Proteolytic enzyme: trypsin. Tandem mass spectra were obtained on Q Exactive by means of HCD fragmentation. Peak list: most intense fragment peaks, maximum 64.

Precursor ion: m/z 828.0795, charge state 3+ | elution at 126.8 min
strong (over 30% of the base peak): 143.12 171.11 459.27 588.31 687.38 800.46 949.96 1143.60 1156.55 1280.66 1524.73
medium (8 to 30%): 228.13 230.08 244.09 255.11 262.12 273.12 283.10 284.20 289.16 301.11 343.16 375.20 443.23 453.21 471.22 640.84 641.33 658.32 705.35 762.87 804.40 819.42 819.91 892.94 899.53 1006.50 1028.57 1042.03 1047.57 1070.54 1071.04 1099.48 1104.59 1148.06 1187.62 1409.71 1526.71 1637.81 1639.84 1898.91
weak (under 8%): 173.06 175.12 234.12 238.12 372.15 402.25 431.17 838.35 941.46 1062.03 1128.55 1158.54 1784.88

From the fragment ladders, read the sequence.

Taking the precursor at m/z 828.0795 with its charge of 3+, we get a neutral mass of 2481.217 Da.

y ions, from the C-terminus, starting at water plus a proton (19.018):
y1 175.12: +156.10 = R
y? 289.16: +114.04 = maybe N, or G + G
y? 402.25: +113.09 = L/I
y? 459.27: +57.02 = G
y? 588.31: +129.04 = E
y? 687.38: +99.07 = V
y? 800.46: +113.08 = L/I
y? 899.53: +99.07 = V
y? 1028.57: +129.04 = E
y? 1143.60: +115.03 = D
y? 1280.66: +137.06 = H
y? 1409.71: +129.05 = E
y? 1524.73: +115.02 = D
y? 1637.81: +113.08 = L/I
y? 1784.88: +147.07 = F
y? 1898.91: +114.03 = N
Gap between the last y ion and the whole peptide (MH+): 583.31 = a gap, not read here

Reading from the N-terminal end, the b series starts at a proton (1.007):
b2 171.11: +170.10 = perhaps A + V, or G + L/I (order unknown)
b3 228.13: +57.02 = G
b4 343.16: +115.03 = D
b? 471.22: +128.06 = perhaps Q, or A + G (order unknown)

The complement of y 1898.91 lies 113.10 from b 471.22: L/I

Partial sequence: (170.10 Da)GD(128.06 Da)LNFLDEHDEVLVEGL(114.04 Da)R. L = Leu or Ile.

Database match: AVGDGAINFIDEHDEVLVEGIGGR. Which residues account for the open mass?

170.10 = AV (calculated 170.106)
128.06 = GA (calculated 128.059)
114.04 = GG (calculated 114.043)
Calculated mass 2481.214 Da; observed 2481.217 Da.

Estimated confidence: 0.99
Matched peaks: {"175.12": "y1+ +R", "289.16": "y3+ +GG", "402.25": "y4+ +I", "459.27": "y5+ +G", "588.31": "y6+ +E", "687.38": "y7+ +V", "800.46": "y8+ +L", "899.53": "y9+ +V", "1028.57": "y10+ +E", "1143.60": "y11+ +D", "1280.66": "y12+ +H", "640.84": "y12++", "1409.71": "y13+ +E", "705.35": "y13++", "1524.73": "y14+ +D", "762.87": "y14++", "1637.81": "y15+ +I", "819.42": "y15++", "1784.88": "y16+ +F", "892.94": "y16++", "1898.91": "y17+ +N", "949.96": "y17++", "1006.50": "y18++ +I", "1042.03": "y19++ +A", "1070.54": "y20++ +G", "1156.55": "y22++ +GD", "804.40": "y23+++ +V", "171.11": "b2+ +AV", "228.13": "b3+ +G", "343.16": "b4+ +D", "471.22": "b6+ +GA", "1062.03": "y20-NH3++", "1148.06": "y22-NH3++", "453.21": "b6-H2O+", "941.46": "b10-NH3+", "143.12": "a2+", "443.23": "a6+", "173.06": "internal-GD", "230.08": "internal-GDG", "234.12": "internal-NF-CO", "244.09": "internal-DGA", "262.12": "internal-NF", "301.11": "internal-GDGA", "375.20": "internal-INF", "1071.04": "y20++ isotope"}